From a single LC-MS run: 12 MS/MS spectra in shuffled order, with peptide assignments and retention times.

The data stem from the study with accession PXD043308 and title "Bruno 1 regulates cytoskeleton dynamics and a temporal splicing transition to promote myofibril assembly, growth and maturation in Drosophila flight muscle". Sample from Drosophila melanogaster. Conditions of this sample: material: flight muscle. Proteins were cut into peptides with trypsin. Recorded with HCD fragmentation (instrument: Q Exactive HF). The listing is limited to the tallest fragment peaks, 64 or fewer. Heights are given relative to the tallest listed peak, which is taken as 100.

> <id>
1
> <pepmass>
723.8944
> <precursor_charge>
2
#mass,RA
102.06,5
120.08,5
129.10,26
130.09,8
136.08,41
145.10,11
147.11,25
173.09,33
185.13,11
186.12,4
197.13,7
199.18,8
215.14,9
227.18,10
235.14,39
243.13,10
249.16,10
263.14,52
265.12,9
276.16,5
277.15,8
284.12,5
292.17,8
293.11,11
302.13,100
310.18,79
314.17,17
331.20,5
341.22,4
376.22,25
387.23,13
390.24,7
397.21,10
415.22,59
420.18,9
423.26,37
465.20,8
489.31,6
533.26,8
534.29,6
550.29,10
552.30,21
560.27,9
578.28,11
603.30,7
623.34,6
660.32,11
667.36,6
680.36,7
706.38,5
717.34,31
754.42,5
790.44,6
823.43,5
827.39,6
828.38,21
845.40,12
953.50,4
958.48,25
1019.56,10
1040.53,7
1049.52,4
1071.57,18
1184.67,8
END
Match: VYILLQGGPTEEK
Reliability: secure, 99%
Interpreted peaks: 263.14 -> b2, 136.08 -> imm Y, 235.14 -> a2, 717.34 -> y7, 129.10 -> y1-18, 376.22 -> b3, 958.48 -> y9, 147.11 -> y1, 828.38 -> y8-17, 1071.57 -> y10, 845.40 -> y8, 660.32 -> y6, 130.09 -> y1-17, 603.30 -> y5, 390.24 -> int YIL, 489.31 -> b4, 827.39 -> y8-18, 102.06 -> imm E, 276.16 -> y2
tR = 53.1 min

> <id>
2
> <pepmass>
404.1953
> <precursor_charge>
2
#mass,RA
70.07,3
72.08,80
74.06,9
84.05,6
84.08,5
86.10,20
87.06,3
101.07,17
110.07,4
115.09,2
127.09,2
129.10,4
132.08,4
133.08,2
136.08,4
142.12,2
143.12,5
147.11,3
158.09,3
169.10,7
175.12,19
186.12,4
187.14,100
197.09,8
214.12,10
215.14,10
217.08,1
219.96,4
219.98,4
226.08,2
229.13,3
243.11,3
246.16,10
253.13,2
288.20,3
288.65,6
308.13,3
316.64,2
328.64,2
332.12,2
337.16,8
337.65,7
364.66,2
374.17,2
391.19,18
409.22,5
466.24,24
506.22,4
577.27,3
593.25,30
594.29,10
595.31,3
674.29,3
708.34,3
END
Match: TLSDSER
Reliability: probable, 95%
Interpreted peaks: 187.14 -> a2, 593.25 -> y5, 86.10 -> imm L/I, 175.12 -> y1, 391.19 -> y3, 215.14 -> b2, 74.06 -> a1, 84.05 -> imm E-18, 506.22 -> y4, 158.09 -> y1-17, 374.17 -> y3-17, 217.08 -> int SE
tR = 17.6 min

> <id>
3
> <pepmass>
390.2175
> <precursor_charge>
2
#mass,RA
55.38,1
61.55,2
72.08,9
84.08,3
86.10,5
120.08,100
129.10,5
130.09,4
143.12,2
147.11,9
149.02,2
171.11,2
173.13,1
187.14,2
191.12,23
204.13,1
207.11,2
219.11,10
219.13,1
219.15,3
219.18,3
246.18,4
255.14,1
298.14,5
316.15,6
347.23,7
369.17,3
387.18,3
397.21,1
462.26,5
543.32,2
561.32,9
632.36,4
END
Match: FAVDTVK
Reliability: secure, 99%
Interpreted peaks: 120.08 -> imm F, 191.12 -> a2, 219.11 -> b2, 72.08 -> imm V, 561.32 -> y5, 147.11 -> y1, 347.23 -> y3, 316.15 -> int VDT, 298.14 -> int VDT-18, 129.10 -> y1-18, 462.26 -> y4, 246.18 -> y2, 632.36 -> y6, 130.09 -> y1-17, 84.08 -> imm K-17, 143.12 -> int AV-28, 171.11 -> int AV
tR = 36.8 min

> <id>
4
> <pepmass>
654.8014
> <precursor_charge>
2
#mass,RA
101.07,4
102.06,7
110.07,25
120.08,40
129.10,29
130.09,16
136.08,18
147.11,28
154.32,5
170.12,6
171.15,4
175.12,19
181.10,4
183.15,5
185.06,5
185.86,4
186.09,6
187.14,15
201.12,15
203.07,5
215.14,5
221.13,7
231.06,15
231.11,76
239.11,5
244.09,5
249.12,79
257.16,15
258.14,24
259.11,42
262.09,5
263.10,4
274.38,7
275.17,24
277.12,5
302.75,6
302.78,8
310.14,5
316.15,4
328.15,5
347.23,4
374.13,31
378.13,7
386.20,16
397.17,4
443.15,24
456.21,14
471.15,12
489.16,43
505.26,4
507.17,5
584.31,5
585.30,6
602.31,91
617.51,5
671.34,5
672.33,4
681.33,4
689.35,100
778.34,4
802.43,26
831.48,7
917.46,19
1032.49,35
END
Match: EFDDLSPTEQK
Reliability: secure, 99%
Interpreted peaks: 689.35 -> y6, 602.31 -> y5, 249.12 -> a2, 489.16 -> b4-18, 259.11 -> b2-18, 120.08 -> imm F, 1032.49 -> y9, 374.13 -> b3-18, 129.10 -> y1-18, 147.11 -> y1, 802.43 -> y7, 258.14 -> y2-17, 275.17 -> y2, 917.46 -> y8, 130.09 -> y1-17, 386.20 -> y3-18, 201.12 -> int LS, 231.06 -> int DD, 257.16 -> y2-18, 456.21 -> int PTEQ, 102.06 -> a1, 378.13 -> int FDD, 585.30 -> y5-17, 671.34 -> y6-18, 584.31 -> y5-18, 507.17 -> b4, 310.14 -> int PTE-18, 277.12 -> b2, 203.07 -> int DD-28, 328.15 -> int PTE, 505.26 -> y4, 263.10 -> int FD, 672.33 -> y6-17, 101.07 -> imm Q, 316.15 -> int DLS
tR = 43.4 min

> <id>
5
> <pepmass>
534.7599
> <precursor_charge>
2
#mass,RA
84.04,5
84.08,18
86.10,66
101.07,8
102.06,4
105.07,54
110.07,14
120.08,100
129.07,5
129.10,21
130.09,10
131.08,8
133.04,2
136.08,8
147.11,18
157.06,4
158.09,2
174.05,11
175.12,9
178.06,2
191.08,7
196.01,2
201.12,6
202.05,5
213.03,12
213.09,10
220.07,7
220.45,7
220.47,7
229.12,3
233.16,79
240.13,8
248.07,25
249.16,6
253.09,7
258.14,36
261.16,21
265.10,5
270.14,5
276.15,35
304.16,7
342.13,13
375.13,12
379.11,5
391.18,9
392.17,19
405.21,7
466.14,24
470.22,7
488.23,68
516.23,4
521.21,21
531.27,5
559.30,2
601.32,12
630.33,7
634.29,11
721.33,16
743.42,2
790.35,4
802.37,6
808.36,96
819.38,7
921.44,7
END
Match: FLSSIEGC(+57.02)R
Reliability: secure, 99%
Interpreted peaks: 120.08 -> imm F, 808.36 -> y7, 233.16 -> a2, 86.10 -> imm L/I, 261.16 -> b2, 521.21 -> y4, 392.17 -> y3, 721.33 -> y6, 634.29 -> y5, 175.12 -> y1, 921.44 -> y8, 201.12 -> int LS, 84.04 -> imm E-18, 790.35 -> y7-18, 102.06 -> imm E, 133.04 -> imm C(cam), 158.09 -> y1-17
tR = 42.8 min

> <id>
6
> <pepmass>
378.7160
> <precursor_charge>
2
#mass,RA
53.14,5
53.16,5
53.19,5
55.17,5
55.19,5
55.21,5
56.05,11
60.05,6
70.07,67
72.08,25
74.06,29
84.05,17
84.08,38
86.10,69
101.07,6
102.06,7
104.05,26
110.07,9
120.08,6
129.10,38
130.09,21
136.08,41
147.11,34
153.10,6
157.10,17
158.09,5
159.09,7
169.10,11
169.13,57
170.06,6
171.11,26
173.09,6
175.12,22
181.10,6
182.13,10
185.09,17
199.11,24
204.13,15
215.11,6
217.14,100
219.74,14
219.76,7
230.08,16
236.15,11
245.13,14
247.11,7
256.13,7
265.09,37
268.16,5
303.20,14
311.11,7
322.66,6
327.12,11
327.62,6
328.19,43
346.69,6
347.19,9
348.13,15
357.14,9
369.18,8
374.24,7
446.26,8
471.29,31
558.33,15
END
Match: TPSPAVGK
Reliability: secure, 99%
Interpreted peaks: 70.07 -> imm P, 328.19 -> y7^2, 129.10 -> y1-18, 84.08 -> imm K-17, 147.11 -> y1, 471.29 -> y5, 74.06 -> a1, 171.11 -> a2, 72.08 -> imm V, 199.11 -> b2, 130.09 -> y1-17, 558.33 -> y6, 204.13 -> y2, 303.20 -> y3, 236.15 -> y5^2, 374.24 -> y4, 256.13 -> int SPA, 181.10 -> b2-18, 60.05 -> imm S, 268.16 -> int PAV
tR = 19.0 min

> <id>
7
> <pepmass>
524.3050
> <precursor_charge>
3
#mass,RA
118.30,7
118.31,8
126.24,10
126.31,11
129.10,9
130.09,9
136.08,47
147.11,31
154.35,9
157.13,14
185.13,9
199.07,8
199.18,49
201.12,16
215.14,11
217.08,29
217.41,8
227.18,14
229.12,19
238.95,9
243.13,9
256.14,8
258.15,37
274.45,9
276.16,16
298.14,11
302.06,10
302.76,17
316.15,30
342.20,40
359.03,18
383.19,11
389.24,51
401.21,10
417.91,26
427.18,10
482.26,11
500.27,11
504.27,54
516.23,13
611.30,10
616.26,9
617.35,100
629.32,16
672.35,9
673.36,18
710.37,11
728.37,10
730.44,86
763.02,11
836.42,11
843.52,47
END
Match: LASEVEVLIIDLEK
Reliability: secure, 99%
Interpreted peaks: 617.35 -> y5, 730.44 -> y6, 504.27 -> y4, 389.24 -> y3, 199.18 -> int LI-28, 843.52 -> y7, 342.20 -> int EVL, 258.15 -> y2-18, 147.11 -> y1, 316.15 -> int SEV, 217.08 -> int SE, 229.12 -> int EV, 201.12 -> int EV-28, 629.32 -> b6, 276.16 -> y2, 157.13 -> a2, 227.18 -> int LI, 298.14 -> int SEV-18, 383.19 -> b4-18, 482.26 -> b5-18, 710.37 -> b7-18, 500.27 -> b5, 215.14 -> int LE-28, 611.30 -> b6-18, 401.21 -> b4, 728.37 -> b7, 129.10 -> y1-18, 185.13 -> b2, 243.13 -> int LE, 130.09 -> y1-17, 199.07 -> int SE-18
tR = 79.6 min

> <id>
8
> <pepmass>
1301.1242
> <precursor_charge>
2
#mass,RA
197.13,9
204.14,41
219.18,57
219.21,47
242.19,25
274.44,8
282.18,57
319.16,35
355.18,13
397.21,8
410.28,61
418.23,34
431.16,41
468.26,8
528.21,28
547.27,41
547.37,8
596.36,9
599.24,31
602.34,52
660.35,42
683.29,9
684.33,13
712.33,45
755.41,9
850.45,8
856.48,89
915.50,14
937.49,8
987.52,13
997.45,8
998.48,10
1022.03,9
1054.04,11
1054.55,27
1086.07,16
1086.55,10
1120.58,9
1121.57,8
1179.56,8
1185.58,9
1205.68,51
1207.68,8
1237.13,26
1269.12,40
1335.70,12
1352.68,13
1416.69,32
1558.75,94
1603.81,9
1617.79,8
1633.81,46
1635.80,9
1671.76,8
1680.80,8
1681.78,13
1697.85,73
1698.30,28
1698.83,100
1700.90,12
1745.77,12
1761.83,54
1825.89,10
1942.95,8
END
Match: DEWPALKPTM(+15.99)PM(+15.99)GQMPVLEVDGK
Reliability: probable, 95%
Interpreted peaks: 856.48 -> y8, 410.28 -> int PALK, 1761.83 -> y16, 712.33 -> b6, 660.35 -> y6, 204.14 -> y2, 431.16 -> b3, 547.27 -> y5, 1269.12 -> parent-64^2, 319.16 -> y3, 418.23 -> y4, 1416.69 -> y13, 599.24 -> b5, 528.21 -> b4, 987.52 -> y9, 355.18 -> int WPA, 1681.78 -> b15-64, 684.33 -> a6, 1745.77 -> b15, 1185.58 -> b10, 468.26 -> int WPAL, 937.49 -> b8, 1121.57 -> b10-64
tR = 62.7 min

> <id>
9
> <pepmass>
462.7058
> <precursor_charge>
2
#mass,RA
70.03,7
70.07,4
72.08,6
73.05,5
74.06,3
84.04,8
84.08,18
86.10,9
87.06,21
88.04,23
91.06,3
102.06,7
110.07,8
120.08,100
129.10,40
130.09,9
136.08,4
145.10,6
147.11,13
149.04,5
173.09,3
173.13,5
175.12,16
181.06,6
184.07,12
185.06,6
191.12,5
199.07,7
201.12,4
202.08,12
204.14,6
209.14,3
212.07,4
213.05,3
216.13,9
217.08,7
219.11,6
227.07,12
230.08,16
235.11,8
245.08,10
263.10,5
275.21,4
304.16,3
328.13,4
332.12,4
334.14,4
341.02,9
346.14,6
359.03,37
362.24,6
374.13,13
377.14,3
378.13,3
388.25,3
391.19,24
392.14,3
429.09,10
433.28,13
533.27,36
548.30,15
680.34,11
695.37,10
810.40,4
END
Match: EDFAASER
Reliability: secure, 99%
Interpreted peaks: 120.08 -> imm F, 533.27 -> y5, 391.19 -> y3, 88.04 -> imm D, 175.12 -> y1, 374.13 -> b3-18, 227.07 -> b2-18, 680.34 -> y6, 245.08 -> b2, 84.04 -> imm E-18, 217.08 -> a2, 102.06 -> a1, 334.14 -> int DFA, 304.16 -> y2, 392.14 -> b3
tR = 28.6 min

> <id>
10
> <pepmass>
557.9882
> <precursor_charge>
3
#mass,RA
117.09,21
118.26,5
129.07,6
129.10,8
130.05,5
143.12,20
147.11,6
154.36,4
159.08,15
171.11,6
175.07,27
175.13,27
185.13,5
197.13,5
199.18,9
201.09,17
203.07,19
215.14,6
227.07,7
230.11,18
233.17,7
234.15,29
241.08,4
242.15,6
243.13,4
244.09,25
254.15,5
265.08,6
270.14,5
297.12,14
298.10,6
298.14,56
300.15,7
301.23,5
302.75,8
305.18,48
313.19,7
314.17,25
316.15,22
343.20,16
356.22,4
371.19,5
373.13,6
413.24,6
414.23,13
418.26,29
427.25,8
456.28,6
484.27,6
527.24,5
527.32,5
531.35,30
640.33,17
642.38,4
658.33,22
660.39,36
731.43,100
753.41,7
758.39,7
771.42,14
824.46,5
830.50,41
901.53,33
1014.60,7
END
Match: DSLLTGALAVAELIASK
Reliability: secure, 99%
Interpreted peaks: 731.43 -> y7, 298.14 -> b3-18, 305.18 -> y3, 830.50 -> y8, 660.39 -> y6, 901.53 -> y9, 531.35 -> y5, 234.15 -> y2, 418.26 -> y4, 175.07 -> a2, 314.17 -> int AEL, 316.15 -> b3, 658.33 -> b7, 143.12 -> int AV-28, 203.07 -> b2, 230.11 -> int TGA, 201.09 -> int AE, 640.33 -> b7-18, 343.20 -> int LTGA, 159.08 -> int TG, 771.42 -> b8, 427.25 -> int AELI, 129.10 -> y1-18, 300.15 -> int VAE, 313.19 -> int GALA, 753.41 -> b8-18, 147.11 -> y1, 129.07 -> int GA, 413.24 -> int VAEL, 215.14 -> int LT, 242.15 -> int GAL, 171.11 -> int AV, 185.13 -> int AL, 371.19 -> int AVAE, 824.46 -> b9-18, 197.13 -> int LT-18, 243.13 -> int EL, 642.38 -> y6-18, 356.22 -> int ELI
tR = 93.4 min

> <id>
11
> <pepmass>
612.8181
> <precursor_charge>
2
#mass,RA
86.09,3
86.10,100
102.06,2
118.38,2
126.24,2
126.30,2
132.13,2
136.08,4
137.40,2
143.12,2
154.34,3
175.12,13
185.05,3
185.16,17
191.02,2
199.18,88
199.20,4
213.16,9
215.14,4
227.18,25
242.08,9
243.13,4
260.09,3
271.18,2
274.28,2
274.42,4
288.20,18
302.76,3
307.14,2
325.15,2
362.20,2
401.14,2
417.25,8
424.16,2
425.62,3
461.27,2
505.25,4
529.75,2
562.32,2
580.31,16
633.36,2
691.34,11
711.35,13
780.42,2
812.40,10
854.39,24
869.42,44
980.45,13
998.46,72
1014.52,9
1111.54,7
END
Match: LLEGTMYELR
Reliability: secure, 99%
Interpreted peaks: 86.10 -> imm L/I, 199.18 -> a2, 998.46 -> y8, 869.42 -> y7, 227.18 -> b2, 288.20 -> y2, 580.31 -> y4, 175.12 -> y1, 980.45 -> y8-18, 711.35 -> y5, 812.40 -> y6, 417.25 -> y3, 1111.54 -> y9, 215.14 -> int LE-28, 243.13 -> int LE, 136.08 -> imm Y, 271.18 -> y2-17, 102.06 -> imm E
Probably co-isolated: DSGIYWC(+57.02)VAR (2+), giving 260.09 -> b3, 505.25 -> y4, 691.34 -> y5, 854.39 -> y6
tR = 54.0 min

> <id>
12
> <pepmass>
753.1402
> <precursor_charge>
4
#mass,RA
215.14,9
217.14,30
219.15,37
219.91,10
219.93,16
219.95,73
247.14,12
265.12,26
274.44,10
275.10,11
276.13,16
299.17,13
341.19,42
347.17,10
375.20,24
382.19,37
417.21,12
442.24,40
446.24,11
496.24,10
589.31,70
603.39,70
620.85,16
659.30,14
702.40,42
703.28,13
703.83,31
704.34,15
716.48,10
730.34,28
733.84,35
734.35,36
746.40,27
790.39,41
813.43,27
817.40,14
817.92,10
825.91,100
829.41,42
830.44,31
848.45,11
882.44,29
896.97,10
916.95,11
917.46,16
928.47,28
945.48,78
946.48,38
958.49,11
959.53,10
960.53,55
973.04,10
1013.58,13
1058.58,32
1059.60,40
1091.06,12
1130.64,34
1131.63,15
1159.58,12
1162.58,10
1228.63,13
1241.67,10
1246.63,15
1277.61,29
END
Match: MLHNYAVGEVTHNLALSTLDQLFTHGK
Reliability: secure, 99%
Interpreted peaks: 825.91 -> b15^2, 945.48 -> y8, 589.31 -> y5, 829.41 -> b7, 702.40 -> y6, 341.19 -> y3, 790.39 -> b14^2, 442.24 -> y4, 382.19 -> b3, 734.35 -> b13^2 isotope, 733.84 -> b13^2, 1058.58 -> y9, 830.44 -> y7, 217.14 -> a2, 882.44 -> b16^2, 730.34 -> b6, 928.47 -> y8-17, 813.43 -> y7-17, 917.46 -> b17-17^2, 1246.63 -> y11, 659.30 -> b5, 817.40 -> b15-17^2, 1228.63 -> y11-18, 299.17 -> int NLA, 1091.06 -> y20^2, 916.95 -> b17-18^2, 496.24 -> b4, 215.14 -> int TL
tR = 72.1 min